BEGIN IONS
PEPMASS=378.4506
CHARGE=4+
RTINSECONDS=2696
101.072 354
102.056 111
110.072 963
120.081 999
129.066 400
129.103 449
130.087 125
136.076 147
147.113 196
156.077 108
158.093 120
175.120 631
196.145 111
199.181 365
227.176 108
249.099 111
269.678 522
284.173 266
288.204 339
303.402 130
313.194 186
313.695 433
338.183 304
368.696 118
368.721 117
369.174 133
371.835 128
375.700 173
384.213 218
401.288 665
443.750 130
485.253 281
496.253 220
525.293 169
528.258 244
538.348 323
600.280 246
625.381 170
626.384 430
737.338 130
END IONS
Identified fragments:
| m/z | ion |
|---|---|
| 147.113 | y1 +K |
| 284.173 | y2 +H |
| 496.253 | y4 +PD |
| 384.213 | b7^2 |
| 129.103 | y1-H2O |
| 130.087 | y1-NH3 |
| 369.174 | b4-NH3 |
| 375.700 | b7-NH3^2 |
| 101.072 | Imm-Q |
| 102.056 | Imm-E |
| 110.072 | Imm-H |
| 120.081 | Imm-F |
Possible identities:
1. KGEARPQFTPDHK, 90%
Chemical formula: C66H103N21O20
Error: +3.0 ppm
Share of listed intensity explained: 37%
Bonds covered: 4 of 12
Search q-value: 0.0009
Precursor neutral mass: 1509.773 Da

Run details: The sample was obtained from Drosophila melanogaster. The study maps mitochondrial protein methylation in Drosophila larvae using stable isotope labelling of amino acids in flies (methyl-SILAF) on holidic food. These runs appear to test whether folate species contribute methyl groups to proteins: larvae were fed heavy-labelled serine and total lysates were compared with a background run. The protein sample was treated with trypsin for digestion. Fragmentation was carried out by HCD.